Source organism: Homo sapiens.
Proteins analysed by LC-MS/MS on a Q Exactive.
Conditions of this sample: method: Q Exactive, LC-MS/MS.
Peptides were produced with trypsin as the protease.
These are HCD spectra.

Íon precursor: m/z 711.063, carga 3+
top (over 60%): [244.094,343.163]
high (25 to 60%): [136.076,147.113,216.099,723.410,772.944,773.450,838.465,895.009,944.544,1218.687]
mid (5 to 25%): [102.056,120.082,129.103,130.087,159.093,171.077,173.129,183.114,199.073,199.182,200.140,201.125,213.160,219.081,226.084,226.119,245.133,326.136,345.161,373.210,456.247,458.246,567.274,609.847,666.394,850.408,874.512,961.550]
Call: NEVLMVNIGSLSTGGRVSAVK, 0.99
Explained intensity: 82%
Backbone bonds with an ion: 10 of 20
Neutral mass: 2130.167 Da
Interpreted peaks:
| m/z | ion |
|---|---|
| 244.09 | b2 |
| 343.16 | b3 |
| 895.01 | y18^2+ |
| 838.47 | y17^2+ |
| 216.10 | a2 |
| 773.45 | y16^2+ M+1 |
| 723.41 | y15^2+ |
| 1218.69 | y13 |
| 772.94 | y16^2+ |
| 147.11 | y1 |
| 944.54 | y19^2+ |
| 226.08 | b2-H2O |
| 961.55 | y10 |
| 129.10 | y1-H2O |
| 173.13 | SL-CO internal |
| 609.85 | y13^2+ |
| 201.13 | SL internal |
| 102.06 | E immonium |
| 130.09 | y1-NH3 |
| 456.25 | b4 |
| 345.16 | MVN internal |
| 666.39 | y14^2+ |
| 874.51 | y9 |
| 245.13 | LM internal |
| 183.11 | SL-H2O internal |
| 326.14 | b3-NH3 |
| 213.16 | VL internal |
| 458.25 | LMVN internal |